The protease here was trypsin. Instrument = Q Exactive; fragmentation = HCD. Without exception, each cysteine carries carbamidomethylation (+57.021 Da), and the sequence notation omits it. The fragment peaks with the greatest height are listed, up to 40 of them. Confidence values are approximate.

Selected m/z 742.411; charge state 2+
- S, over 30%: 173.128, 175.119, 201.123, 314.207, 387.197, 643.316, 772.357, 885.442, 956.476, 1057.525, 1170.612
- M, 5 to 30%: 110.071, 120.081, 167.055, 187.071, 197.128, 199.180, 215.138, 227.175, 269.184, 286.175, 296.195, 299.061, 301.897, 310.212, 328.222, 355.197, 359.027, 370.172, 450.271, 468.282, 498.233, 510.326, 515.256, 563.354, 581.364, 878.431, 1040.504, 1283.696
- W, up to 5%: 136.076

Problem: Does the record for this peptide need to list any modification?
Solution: Nope.

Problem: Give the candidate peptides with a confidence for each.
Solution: SILLTALEQQPDR [very high, 99%]

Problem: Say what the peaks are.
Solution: y1+ at 175.119; y3+ at 387.197; y4+ at 515.256; y5+ at 643.316; y6+ at 772.357; y7+ at 885.442; y8+ at 956.476; y9+ at 1057.525; y10+ at 1170.612; y11+ at 1283.696; b2+ at 201.123; b3+ at 314.207; y3-NH3+ at 370.172; y4-NH3+ at 498.233; y9-NH3+ at 1040.504; b3-H2O+ at 296.195; b5-H2O+ at 510.326; b6-H2O+ at 581.364; a2+ at 173.128; int(LT-H2O) at 197.128; int(IL-CO) at 199.180; int(LT) at 215.138; int(IL) at 227.175; int(LTA) at 286.175; int(LLT-H2O) at 310.212; int(LLT) at 328.222

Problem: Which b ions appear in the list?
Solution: b2 and b3.

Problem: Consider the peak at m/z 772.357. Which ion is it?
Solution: m/z 772.357 is labelled y6+, which refers to the last 6 residues (EQQPDR), charge 1+.

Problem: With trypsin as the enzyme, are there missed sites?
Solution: Zero.

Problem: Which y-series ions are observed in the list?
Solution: y1, y3, y4, y5, y6, y7, y8, y9, y10 and y11.